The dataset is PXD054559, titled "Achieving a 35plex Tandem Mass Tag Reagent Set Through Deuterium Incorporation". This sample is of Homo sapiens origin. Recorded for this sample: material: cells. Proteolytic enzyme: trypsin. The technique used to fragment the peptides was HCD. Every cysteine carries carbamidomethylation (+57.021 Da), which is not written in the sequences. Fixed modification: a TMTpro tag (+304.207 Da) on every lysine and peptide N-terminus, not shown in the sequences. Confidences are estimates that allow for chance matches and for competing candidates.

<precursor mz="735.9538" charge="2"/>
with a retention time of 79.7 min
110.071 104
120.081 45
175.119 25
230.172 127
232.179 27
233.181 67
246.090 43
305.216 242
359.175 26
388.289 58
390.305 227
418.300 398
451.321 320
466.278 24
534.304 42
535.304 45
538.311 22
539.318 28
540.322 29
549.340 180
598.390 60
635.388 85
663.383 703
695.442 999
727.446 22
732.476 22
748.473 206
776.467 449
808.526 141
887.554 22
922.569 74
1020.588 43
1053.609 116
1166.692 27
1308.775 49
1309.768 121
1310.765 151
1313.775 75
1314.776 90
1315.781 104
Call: IMNLPFK - 99%
Theoretical neutral mass: 1469.8925 Da
Precursor error: +0.3 ppm
Cleavages seen: 6 of 6
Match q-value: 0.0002
Protein match: RNA-binding protein 12B (RBM12B, Q8IXT5)
Residues: 929-935
Species: Homo sapiens
Observed mass: 1469.893 Da
Order not shown by the fragments: none
Peak assignments: 451.32 [y1]; 598.39 [y2]; 695.44 [y3]; 808.53 [y4]; 922.57 [y5]; 1053.61 [y6]; 418.30 [b1]; 549.34 [b2]; 663.38 [b3]; 776.47 [b4]; 1020.59 [b6]; 390.31 [a1]; 635.39 [a3]; 748.47 [a4]; 727.45 [p-NH3^2+]; 246.09 [internal-MN]; 359.18 [internal-MNL]; 120.08 [imm(F)]; 305.22 [intact tag]